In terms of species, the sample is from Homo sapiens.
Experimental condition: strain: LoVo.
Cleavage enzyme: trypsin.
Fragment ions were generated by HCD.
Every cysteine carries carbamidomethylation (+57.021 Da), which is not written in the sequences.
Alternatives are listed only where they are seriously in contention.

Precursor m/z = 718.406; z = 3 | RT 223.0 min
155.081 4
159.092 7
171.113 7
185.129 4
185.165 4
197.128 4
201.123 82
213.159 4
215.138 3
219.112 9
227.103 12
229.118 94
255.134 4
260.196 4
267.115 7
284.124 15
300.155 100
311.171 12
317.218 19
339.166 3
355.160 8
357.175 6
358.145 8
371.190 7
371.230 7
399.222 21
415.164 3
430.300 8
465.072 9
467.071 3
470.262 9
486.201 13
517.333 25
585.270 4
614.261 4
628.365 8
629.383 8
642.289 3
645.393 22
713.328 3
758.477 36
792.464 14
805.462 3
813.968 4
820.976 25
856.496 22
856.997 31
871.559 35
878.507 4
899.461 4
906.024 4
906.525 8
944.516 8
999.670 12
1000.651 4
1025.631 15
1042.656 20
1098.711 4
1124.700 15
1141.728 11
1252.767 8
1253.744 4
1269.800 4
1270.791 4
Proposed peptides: {"DLAVAGPEMQVK[Carbamyl]LLQSLGLK": "99%"}
PTMs: carbamylation on K12
Theoretical neutral mass: 2152.1926 Da
Matched intensity: 71%
Cleavages seen: 15 of 19
Protein: Major vault protein (MVP, Q14764)
Residues: 809-828
Organism: Homo sapiens
Precursor neutral mass: 2152.196 Da
Peak annotations: 260.196 (y_2), 317.218 (y_3), 430.300 (y_4), 517.333 (y_5), 645.393 (y_6), 758.477 (y_7), 871.559 (y_8), 1042.656 (y_9), 1141.728 (y_10), 1269.800 (y_11), 813.968 (y_14(2+)), 229.118 (b_2), 300.155 (b_3), 399.222 (b_4), 470.262 (b_5), 628.365 (y_6-17), 371.230 (y_7-17(2+)), 1025.631 (y_9-17), 1124.700 (y_10-17), 1252.767 (y_11-17), 201.123 (a_2), 155.081 (internal GP), 171.113 (internal AV), 185.129 (internal LA), 227.103 (internal PE), 284.124 (internal GPE), 355.160 (internal AGPE), 358.145 (internal PEM), 415.164 (internal GPEM), 486.201 (internal PEMQ), 585.270 (internal PEMQV)